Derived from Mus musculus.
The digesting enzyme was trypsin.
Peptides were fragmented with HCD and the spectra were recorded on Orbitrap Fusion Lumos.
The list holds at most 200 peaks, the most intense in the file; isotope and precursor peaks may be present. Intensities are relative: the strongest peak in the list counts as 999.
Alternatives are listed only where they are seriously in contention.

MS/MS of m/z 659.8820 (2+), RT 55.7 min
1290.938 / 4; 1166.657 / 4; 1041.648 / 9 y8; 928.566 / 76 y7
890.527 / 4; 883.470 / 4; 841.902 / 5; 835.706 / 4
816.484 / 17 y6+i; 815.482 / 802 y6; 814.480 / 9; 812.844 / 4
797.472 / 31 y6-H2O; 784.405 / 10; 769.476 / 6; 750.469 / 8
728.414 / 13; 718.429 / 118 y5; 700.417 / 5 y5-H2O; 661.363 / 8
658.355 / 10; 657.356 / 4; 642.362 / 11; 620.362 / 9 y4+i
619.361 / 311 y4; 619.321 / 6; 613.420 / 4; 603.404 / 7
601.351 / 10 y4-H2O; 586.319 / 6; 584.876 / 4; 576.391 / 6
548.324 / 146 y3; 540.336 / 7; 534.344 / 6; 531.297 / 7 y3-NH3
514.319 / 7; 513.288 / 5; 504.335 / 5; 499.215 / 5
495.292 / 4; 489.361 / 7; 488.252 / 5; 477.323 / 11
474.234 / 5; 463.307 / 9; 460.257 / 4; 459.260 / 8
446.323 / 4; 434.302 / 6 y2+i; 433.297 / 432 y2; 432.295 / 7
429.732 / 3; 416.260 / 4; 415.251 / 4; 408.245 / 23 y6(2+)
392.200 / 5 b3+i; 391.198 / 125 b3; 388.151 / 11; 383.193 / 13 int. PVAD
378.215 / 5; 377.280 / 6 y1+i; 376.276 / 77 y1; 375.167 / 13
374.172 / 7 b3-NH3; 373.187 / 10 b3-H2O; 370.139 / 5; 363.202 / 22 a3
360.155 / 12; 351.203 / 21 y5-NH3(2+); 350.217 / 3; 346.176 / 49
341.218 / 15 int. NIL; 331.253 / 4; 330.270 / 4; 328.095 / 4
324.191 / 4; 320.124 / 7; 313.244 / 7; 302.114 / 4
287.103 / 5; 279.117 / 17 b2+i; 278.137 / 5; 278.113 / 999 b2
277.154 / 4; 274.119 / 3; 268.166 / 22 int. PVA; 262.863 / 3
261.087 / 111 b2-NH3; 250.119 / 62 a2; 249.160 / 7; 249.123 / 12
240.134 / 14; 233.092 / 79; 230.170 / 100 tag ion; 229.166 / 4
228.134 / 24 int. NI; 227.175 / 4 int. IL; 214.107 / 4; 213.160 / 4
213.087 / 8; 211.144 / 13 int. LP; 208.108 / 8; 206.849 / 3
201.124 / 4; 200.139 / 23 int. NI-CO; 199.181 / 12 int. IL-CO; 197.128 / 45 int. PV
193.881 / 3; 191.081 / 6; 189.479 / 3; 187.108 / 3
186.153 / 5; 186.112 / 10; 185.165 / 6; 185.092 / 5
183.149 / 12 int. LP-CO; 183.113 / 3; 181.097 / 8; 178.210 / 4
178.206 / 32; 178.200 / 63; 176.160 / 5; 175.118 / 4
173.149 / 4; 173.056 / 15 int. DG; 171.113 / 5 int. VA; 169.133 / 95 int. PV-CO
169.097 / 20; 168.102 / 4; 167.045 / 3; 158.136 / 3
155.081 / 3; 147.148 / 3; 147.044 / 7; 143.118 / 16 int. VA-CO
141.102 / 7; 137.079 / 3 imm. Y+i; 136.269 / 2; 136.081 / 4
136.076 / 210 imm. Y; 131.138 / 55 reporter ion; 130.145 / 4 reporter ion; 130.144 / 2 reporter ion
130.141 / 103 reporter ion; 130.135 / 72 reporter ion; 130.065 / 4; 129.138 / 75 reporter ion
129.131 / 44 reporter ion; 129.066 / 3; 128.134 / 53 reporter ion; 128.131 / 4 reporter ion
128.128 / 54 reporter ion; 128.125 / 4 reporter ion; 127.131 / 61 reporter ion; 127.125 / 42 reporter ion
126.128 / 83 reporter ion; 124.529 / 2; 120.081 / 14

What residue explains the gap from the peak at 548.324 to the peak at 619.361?
With a residue mass of 71.037, alanine (A) matches the gap of 71.037.

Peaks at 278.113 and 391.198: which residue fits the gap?
The match is leucine or isoleucine (L/I): gap 113.085, residue mass 113.084.

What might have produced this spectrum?
YNILPVADGK[TMT6plex] (99%)

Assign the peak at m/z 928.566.
mz=928.566; ion=y7; description=the last 7 residues (LPVADGK), charge 1+

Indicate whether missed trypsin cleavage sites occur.
It has none.